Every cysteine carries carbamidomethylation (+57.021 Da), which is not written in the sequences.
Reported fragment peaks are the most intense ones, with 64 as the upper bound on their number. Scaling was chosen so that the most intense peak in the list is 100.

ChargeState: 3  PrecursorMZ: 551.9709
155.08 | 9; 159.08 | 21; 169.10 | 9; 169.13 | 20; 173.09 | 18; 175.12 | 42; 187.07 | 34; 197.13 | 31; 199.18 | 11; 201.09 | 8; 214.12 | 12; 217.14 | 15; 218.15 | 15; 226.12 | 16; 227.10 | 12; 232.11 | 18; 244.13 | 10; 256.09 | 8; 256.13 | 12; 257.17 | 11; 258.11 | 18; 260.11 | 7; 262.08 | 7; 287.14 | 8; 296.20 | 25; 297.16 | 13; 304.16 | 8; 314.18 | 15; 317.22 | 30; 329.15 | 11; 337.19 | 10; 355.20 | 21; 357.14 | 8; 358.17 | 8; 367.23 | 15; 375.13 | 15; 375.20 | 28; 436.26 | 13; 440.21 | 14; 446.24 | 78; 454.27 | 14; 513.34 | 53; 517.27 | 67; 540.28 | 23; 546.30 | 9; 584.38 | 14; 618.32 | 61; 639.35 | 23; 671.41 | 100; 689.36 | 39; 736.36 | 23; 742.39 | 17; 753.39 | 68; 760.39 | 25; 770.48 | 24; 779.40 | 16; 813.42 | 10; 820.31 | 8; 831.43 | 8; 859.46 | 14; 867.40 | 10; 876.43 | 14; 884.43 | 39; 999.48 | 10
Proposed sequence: KANPEVNMVSAPVVAK (0.99)
Chemical formula: C72H124N20O22S | Theoretical neutral mass: 1652.8920 Da | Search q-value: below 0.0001 | Protein: D-3-phosphoglycerate dehydrogenase (serA, Q5LN57) | Taxon: Ruegeria pomeroyi
Peak annotations: {"y(7)": 671.41, "b(7)": 753.39, "y(5)": 513.34, "b(8)": 884.43, "y(3)": 317.22, "PVV internal": 296.20, "y(8)": 770.48, "b(6)": 639.35, "b(7)-NH3": 736.36, "b(5)": 540.28, "VSAP internal": 355.20, "APVV internal": 367.23, "b(3)": 314.18, "y(2)": 218.15, "y(6)": 584.38, "NPEV internal": 440.21, "b(3)-NH3": 297.16, "SAP internal": 256.13, "y(5)++": 257.17, "b(8)-NH3": 867.40, "parent-NH3+++": 546.30}
Further peaks fit a co-eluting peptide: ADSTCVDAAAATAAAER [z=3] - y(1) 175.12, b(2) 187.07, y(2) 304.16, y(3) 375.20, y(4) 446.24, y(5) 517.27, y(6) 618.32, y(7) 689.36, y(8) 760.39, b(8) 820.31, y(9) 831.43

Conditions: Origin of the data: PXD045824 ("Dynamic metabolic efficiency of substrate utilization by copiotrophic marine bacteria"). Species in the dataset: Alteromonas macleodii and Ruegeria pomeroyi DSS-3. Cleaved with trypsin. MS instrument: Orbitrap Fusion.